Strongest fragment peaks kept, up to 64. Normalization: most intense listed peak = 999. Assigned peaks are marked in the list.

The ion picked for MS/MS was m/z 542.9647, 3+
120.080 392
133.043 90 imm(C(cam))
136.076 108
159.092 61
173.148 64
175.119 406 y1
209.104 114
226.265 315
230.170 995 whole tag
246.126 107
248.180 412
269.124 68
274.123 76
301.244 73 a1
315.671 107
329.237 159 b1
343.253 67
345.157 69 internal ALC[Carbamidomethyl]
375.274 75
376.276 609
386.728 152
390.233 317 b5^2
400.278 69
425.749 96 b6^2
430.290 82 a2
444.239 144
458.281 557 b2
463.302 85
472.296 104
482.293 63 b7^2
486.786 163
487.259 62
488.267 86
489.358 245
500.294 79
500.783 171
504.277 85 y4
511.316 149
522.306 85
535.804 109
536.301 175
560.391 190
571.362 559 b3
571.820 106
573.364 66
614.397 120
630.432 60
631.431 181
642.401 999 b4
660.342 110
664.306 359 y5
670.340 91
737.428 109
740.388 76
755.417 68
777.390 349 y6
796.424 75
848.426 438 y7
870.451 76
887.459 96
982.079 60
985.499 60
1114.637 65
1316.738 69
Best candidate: [TMT6plex]-VEIAHALC[Carbamidomethyl]LSER (99%)
Modifications: a TMT 6/10/11-plex tag on the N-terminus and carbamidomethylation on C8; Molecular formula: C67[13C]4H120N19[15N]O21S; Share of listed intensity explained: 48%; Cleavages seen: 9 of 11; Precursor neutral mass: 1625.872 Da; Order not shown by the fragments: L9-E11

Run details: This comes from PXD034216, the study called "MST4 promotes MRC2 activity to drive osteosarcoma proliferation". Sampled organism(s): Homo sapiens. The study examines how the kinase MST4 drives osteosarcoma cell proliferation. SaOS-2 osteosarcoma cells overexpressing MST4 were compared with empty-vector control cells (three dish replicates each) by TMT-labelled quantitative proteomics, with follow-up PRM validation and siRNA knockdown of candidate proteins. Experimental condition: strain: SaOS-2; material: osteosarcoma cells; tmt mix: MST4 overexpression and empty vector control, three replicates each. Cleavage enzyme: trypsin. Acquisition details: instrument Orbitrap Fusion, fragmentation HCD.